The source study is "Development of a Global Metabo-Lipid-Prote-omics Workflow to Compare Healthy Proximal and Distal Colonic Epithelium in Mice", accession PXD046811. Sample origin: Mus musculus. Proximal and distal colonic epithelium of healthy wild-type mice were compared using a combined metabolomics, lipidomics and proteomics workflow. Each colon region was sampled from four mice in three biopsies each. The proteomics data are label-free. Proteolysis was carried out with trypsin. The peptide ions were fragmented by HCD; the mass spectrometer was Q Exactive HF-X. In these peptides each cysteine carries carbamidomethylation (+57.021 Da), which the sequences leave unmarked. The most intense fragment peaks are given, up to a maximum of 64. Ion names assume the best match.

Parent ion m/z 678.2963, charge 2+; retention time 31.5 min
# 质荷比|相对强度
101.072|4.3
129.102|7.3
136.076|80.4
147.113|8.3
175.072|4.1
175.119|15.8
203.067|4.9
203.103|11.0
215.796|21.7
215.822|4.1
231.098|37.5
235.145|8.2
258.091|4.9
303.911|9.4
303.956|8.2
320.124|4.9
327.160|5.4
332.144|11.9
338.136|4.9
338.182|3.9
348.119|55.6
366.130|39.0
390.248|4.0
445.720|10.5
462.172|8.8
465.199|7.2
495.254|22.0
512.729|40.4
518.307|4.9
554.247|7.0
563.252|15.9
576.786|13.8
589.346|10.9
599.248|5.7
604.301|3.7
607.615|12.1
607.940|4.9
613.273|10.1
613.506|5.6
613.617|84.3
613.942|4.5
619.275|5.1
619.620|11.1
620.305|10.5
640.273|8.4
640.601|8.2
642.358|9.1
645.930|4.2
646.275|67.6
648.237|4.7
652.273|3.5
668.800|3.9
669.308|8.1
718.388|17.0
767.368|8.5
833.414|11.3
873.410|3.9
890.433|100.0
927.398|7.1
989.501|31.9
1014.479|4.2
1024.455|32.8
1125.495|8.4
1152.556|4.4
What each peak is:
147.113,y(1)
604.301,y(6)
767.368,y(7)
927.398,y(8)
1024.455,y(9)
512.729,y(9)++
1125.495,y(10)
563.252,y(10)++
231.098,b(2)
332.144,b(3)
129.102,y(1)-H2O
554.247,y(10)-H2O++
203.103,a(2)
136.076,Y immonium
Best candidate: TETPCYNSNAAK
Estimated confidence: 99%
Alternatives: none in contention
Theoretical neutral mass: 1354.5823 Da
Intensity explained: 28%
Cleavages seen: 6 of 11
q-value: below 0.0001
Protein match: ANKRD40 C-terminal like (Ankrd40cl, A0A286YDN8)
Residues: 131-142
Precursor neutral mass: 1354.578 Da